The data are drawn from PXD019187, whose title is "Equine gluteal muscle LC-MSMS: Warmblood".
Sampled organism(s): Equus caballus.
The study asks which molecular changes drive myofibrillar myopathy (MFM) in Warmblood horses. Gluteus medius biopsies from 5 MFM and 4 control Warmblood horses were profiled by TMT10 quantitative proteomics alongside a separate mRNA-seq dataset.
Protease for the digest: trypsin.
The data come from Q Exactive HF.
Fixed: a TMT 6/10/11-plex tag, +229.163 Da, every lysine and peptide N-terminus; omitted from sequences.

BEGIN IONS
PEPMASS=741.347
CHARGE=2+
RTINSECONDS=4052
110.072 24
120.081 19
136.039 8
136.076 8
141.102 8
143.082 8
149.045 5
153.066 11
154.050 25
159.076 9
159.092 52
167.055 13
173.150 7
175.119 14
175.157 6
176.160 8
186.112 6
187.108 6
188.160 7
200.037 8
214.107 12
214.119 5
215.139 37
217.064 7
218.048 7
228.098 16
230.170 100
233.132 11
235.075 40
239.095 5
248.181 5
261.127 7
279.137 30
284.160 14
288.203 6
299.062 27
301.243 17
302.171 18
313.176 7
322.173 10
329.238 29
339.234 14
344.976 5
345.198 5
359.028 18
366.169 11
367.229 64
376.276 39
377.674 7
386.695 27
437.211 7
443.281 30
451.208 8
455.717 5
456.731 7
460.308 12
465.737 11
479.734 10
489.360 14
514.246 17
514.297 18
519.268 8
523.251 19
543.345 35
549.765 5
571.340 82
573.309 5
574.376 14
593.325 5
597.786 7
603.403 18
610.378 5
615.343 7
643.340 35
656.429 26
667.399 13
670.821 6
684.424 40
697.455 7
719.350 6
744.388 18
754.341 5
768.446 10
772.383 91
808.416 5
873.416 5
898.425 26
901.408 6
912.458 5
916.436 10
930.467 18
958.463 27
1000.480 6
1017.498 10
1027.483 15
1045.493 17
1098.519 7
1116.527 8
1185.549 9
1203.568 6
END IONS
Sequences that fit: {"HFEEWSASM(+15.99)L": 0.99}
Modifications: oxidation on M9
Backbone bonds with an ion: 8 of 9
Peak assignments:
imm(H): 110.072
imm(F): 120.081
imm(W): 159.092
y2-CH4SO: 215.139
tag ion: 230.170
y2-H2O: 261.127
y2: 279.137
y3-CH4SO: 302.171
a1: 339.234
y3: 366.169
b1: 367.229
y4: 437.211
b5²⁺: 479.734
b6-H2O²⁺: 514.246
b2: 514.297
b6²⁺: 523.251
b7-H2O²⁺: 549.765
a3: 615.343
b3: 643.340
a4: 744.388
b4: 772.383
a5: 930.467
b5: 958.463
a6: 1017.498
b6-H2O: 1027.483
b6: 1045.493
b7-H2O: 1098.519
b7: 1116.527
b8-H2O: 1185.549
b8: 1203.568